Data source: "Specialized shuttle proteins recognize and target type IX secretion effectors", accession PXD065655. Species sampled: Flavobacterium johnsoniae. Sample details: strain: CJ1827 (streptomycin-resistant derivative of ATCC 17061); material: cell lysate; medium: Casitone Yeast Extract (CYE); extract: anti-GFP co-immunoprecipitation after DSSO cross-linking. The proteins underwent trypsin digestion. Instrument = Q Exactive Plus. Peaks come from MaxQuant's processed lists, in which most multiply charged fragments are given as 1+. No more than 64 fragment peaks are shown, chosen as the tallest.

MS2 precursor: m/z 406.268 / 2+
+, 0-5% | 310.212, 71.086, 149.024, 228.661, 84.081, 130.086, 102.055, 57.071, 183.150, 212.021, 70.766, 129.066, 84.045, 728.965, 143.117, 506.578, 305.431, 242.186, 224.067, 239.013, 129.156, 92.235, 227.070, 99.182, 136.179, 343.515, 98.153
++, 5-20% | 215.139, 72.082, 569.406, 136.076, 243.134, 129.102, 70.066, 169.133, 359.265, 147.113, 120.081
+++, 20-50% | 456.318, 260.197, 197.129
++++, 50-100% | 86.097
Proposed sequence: EILPVLK (99%)
Mods: none | Formula: C39H70N8O10 | Theoretical neutral mass: 810.5215 Da | Backbone bonds with an ion: 5 of 6 | Organism: Flavobacterium johnsoniae
Peak annotations:
147.113,y1
260.197,y2
359.265,y3
456.318,y4
228.661,y4 2+
569.406,y5
243.134,b2
129.102,y1-H2O
130.086,y1-NH3
242.186,y2-H2O
102.055,a1
215.139,a2
169.133,int PV-CO
197.129,int PV
310.212,int LPV
70.066,immonium P
72.082,immonium V
84.045,immonium E-H2O
84.081,immonium K-NH3
86.097,immonium L/I